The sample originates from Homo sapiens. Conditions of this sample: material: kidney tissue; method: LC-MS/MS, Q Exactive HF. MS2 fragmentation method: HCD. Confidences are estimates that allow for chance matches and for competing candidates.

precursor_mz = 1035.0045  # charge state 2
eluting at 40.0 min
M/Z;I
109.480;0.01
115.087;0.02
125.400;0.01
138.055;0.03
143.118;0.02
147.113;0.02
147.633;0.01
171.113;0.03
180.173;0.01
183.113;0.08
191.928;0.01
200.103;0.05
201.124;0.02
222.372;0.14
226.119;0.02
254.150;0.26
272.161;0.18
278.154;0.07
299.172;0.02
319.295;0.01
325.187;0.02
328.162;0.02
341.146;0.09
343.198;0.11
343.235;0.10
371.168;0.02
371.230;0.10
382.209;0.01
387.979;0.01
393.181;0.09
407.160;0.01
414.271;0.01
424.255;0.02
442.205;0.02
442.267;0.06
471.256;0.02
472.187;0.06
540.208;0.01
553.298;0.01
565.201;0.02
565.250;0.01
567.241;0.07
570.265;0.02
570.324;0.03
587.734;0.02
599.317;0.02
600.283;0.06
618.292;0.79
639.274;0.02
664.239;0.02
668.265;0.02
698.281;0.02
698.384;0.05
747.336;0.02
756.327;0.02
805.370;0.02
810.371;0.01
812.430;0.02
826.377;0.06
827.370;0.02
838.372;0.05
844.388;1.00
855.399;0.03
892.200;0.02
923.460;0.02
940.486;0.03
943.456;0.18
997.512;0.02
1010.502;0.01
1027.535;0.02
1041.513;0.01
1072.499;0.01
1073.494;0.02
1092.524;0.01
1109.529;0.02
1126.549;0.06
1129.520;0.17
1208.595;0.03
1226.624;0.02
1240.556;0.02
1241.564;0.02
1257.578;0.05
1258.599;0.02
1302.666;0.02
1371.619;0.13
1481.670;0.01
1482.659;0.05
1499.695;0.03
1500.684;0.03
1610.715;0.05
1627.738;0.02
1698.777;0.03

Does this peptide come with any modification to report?
No reportable modification.

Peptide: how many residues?
19 amino acid residues.

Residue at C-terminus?
That is lysine (K).

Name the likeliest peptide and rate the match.
VTAVAQQNQGEVPEPQDMK (0.99)

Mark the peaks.
147.113,y1
278.154,y2
393.181,y3
618.292,y5
747.336,y6
844.388,y7
943.456,y8
1072.499,y9
1129.520,y10
1257.578,y11
1371.619,y12
1499.695,y13
1627.738,y14
1698.777,y15
201.124,b2
272.161,b3
371.230,b4
442.267,b5
570.324,b6
698.384,b7
812.430,b8
940.486,b9
997.512,b10
1126.549,b11
600.283,y5-H2O
826.377,y7-H2O
1240.556,y11-NH3
1481.670,y13-H2O
1482.659,y13-NH3
1610.715,y14-NH3
805.370,y14-H2O++
183.113,b2-H2O
254.150,b3-H2O
424.255,b5-H2O
553.298,b6-NH3
923.460,b9-NH3
1109.529,b11-NH3
1208.595,b12-NH3
343.235,a4
414.271,a5
143.118,int AV-CO
171.113,int AV
200.103,int AQ
226.119,int PQ
299.172,int VAQ
328.162,int AQQ
341.146,int PQD
343.198,int TAVA
371.168,int QQN
442.205,int AQQN
472.187,int PQDM
567.241,int PEPQD
698.281,int PEPQDM
1073.494,y9 isotope
1241.564,y11-NH3 isotope

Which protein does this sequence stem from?
Cytoplasmic dynein 1 heavy chain 1 (DYNC1H1, Q14204), residues 488 to 506.

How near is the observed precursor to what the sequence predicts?
The theoretical value, m/z 1035.0020, yields a relative error of +2.4 ppm.

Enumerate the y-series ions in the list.
y1, y2, y3, y5, y6, y7, y8, y9, y10, y11, y12, y13, y14 and y15.